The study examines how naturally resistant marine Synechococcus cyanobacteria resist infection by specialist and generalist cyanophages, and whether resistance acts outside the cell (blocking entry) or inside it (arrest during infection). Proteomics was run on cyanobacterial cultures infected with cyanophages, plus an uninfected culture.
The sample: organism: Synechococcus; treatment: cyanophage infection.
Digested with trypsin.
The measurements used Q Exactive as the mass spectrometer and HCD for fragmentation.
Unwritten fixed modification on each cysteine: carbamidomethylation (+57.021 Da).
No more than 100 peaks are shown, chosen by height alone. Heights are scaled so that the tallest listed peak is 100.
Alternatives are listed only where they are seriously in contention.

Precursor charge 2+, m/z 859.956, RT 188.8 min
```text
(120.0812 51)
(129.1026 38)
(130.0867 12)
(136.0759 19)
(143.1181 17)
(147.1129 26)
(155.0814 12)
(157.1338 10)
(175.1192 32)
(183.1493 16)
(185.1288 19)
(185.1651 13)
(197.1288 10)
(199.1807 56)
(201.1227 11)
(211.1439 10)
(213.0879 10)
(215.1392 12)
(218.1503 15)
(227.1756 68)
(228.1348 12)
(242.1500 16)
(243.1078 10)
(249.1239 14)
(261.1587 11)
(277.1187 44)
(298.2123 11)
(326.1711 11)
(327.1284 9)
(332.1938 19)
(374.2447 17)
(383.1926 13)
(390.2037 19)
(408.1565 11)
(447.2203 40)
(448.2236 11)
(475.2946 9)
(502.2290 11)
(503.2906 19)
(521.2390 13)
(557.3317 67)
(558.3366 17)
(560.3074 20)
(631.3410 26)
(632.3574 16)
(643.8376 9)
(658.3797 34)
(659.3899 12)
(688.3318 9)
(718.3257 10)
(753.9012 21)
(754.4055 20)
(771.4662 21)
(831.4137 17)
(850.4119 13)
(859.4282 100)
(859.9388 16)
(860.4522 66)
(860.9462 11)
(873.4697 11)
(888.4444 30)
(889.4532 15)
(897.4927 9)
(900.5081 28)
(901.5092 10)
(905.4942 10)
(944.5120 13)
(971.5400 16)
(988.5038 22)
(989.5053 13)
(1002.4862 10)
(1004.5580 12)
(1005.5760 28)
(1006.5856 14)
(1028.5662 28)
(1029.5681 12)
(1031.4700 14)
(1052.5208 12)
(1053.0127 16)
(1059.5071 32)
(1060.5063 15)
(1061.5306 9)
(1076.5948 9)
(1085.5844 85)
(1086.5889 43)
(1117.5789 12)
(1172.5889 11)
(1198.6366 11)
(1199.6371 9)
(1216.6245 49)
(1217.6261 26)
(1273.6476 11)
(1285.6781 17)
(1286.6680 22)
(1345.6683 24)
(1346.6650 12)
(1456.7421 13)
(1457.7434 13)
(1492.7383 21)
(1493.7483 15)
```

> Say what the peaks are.
147.1129: y1 | 218.1503: y2 | 557.3317: y5 | 658.3797: y6 | 771.4662: y7 | 900.5081: y8 | 971.5400: y9 | 1028.5662: y10 | 1085.5844: y11 | 1216.6245: y12 | 1345.6683: y13 | 1492.7383: y14 | 227.1756: b2 | 374.2447: b3 | 503.2906: b4 | 1061.5306: b10 | 129.1026: y1-H2O | 130.0867: y1-NH3 | 201.1227: y2-NH3 | 199.1807: a2 | 475.2946: a4 | 390.2037: int(LFE) | 408.1565: int(FEM) | 120.0812: F immonium | 558.3366: y5+i | 901.5092: y8+i | 1029.5681: y10+i | 1086.5889: y11+i | 1217.6261: y12+i | 1346.6650: y13+i | 1493.7483: y14+i

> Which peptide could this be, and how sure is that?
{"ILFEMGGAEITPEIAK": 0.99}

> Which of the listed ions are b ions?
b2, b3, b4 and b10.

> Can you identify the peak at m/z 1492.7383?
You are looking at y14 at m/z 1492.7383, which corresponds to the last 14 residues (FEMGGAEITPEIAK), charge 1+.

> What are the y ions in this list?
y1, y2, y5, y6, y7, y8, y9, y10, y11, y12, y13 and y14.